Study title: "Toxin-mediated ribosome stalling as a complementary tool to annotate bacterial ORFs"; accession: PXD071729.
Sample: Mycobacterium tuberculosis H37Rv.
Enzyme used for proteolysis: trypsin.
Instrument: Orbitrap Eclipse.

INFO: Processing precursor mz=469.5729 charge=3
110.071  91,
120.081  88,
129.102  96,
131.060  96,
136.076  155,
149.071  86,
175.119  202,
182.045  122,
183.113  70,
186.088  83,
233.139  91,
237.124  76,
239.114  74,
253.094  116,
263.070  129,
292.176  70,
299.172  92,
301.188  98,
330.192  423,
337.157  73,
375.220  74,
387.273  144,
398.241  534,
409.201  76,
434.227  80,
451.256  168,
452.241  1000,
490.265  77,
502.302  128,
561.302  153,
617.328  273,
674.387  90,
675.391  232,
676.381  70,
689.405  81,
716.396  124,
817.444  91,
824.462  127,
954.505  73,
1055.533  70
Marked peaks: 175.119 is y1 +R, 387.273 is y3 +LV, 502.302 is y4 +D, 617.328 is y5 +D, 716.396 is y6 +V, 817.444 is y7 +T, 954.505 is y8 +H, 337.157 is b6-H2O 2+, 110.071 is imm. H
Peptide call: VDHTHTVDDLVR
Chance of being right: 99%
PTMs: none
Matched intensity: 20%
Bond coverage: 7 of 11
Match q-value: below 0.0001
Protein: Formyltetrahydrofolate deformylase (purU, P9WHM3)
Location: 267-278
Organism: Mycobacterium tuberculosis
Neutral mass: 1405.697 Da
Likely also present: LGQIQPPGK (2+, m/z 469.28): 299.172 is b3, 301.188 is y3, 398.241 is y4, 824.462 is y8